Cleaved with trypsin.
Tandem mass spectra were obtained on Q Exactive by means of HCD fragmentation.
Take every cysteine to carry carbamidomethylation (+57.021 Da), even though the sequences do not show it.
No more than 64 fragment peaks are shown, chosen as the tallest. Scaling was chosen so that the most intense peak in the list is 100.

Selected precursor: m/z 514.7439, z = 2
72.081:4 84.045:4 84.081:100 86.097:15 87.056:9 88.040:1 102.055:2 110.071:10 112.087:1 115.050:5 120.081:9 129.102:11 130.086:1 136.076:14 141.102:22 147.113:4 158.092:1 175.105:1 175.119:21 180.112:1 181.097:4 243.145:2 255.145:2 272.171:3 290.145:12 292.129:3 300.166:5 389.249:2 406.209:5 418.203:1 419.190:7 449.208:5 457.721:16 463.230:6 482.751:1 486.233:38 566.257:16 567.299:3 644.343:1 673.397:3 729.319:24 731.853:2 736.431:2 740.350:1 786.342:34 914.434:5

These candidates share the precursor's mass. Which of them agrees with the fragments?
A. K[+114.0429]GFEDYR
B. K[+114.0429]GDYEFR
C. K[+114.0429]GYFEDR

C
b and y ions with a match: 4 for A, 4 for B and 8 for C.

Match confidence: 0.99
Interpreted peaks: 84.045 [E-H2O immonium], 88.040 [D immonium], 102.055 [E immonium], 112.087 [R-NH3 immonium], 120.081 [F immonium], 136.076 [Y immonium], 158.092 [y1-NH3], 175.119 [y1], 272.171 [a2], 290.145 [y2], 300.166 [b2], 419.190 [y3], 463.230 [b3], 566.257 [y4], 729.319 [y5], 786.342 [y6]